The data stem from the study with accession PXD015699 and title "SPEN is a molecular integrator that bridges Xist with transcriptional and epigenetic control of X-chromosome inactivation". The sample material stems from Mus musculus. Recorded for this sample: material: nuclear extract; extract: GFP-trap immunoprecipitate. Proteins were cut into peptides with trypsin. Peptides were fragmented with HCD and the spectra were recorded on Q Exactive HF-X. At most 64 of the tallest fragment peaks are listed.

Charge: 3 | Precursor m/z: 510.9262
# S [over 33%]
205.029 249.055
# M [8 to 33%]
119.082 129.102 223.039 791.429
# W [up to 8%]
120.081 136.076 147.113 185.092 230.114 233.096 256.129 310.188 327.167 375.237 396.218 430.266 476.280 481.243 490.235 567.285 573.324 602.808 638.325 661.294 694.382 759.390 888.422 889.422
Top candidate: (+42.01)-AAAAATAATKGNGGGSGR [90%]
Modifications: acetylation on the N-terminus
Elemental formula: C60H103N23O24
Mass error: +1.4 ppm
Cleavages seen: 7 of 17
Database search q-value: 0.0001
From protein: Very-long-chain (3R)-3-hydroxyacyl-CoA dehydratase 2 (Hacd2, Q9D3B1)
Measured neutral mass: 1529.757 Da
Residues whose order the peaks leave open: A1-A2, T6-A7, A8-K10, G11-N12, G13-R18
Fragment ions:
b2+	185.092
b3+	256.129
b4+	327.167
y11++	481.243
y6+	490.235
y13++	567.285
y14++	602.808
y15++	638.325
y8+	661.294